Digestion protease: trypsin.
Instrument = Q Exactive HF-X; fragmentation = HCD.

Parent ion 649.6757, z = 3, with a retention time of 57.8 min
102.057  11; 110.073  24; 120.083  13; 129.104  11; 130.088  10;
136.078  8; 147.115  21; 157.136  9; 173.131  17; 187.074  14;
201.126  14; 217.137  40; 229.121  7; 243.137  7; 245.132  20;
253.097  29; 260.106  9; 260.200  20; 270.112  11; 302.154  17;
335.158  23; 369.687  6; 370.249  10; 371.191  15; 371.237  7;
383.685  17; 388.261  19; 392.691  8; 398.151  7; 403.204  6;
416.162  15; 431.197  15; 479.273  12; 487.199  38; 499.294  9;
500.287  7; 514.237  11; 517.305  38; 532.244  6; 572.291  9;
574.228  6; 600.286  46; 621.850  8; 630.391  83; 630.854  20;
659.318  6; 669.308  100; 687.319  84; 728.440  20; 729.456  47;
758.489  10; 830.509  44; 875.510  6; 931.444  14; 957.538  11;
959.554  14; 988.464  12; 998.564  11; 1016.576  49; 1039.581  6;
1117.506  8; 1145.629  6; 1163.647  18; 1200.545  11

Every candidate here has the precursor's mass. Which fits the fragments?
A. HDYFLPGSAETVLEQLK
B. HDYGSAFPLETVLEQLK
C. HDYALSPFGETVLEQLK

Candidate C. Matches (b and y ions) = 13 for A, 13 for B and 21 for C.

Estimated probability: 0.99
Peak labels: imm E 102.057, imm H 110.073, imm F 120.083, y1-H2O 129.104, y1-NH3 130.088, imm Y 136.078, y1 147.115, int. LS-CO 173.131, int. GE 187.074, int. LS 201.126, int. PF-CO 217.137, int. LE 243.137, int. PF 245.132, b2 253.097, y2 260.200, int. PFG 302.154, b6-H2O 2+ 335.158, y3-H2O 370.249, y3-NH3 371.237, b7-H2O 2+ 383.685, y3 388.261, b7 2+ 392.691, b3-H2O 398.151, b3 416.162, int. PFGE 431.197, b4 487.199, y4-H2O 499.294, y4 517.305, int. PFGET 532.244, a5 572.291, b5 600.286, y11-H2O 2+ 621.850, y5 630.391, y11 2+ 630.854, b12 2+ 659.318, b6-H2O 669.308, b6 687.319, y6 729.456, y7 830.509, b8 931.444, y8 959.554, b9 988.464, y9-H2O 998.564, y9 1016.576, b10 1117.506, y10-H2O 1145.629, y10 1163.647, b11-H2O 1200.545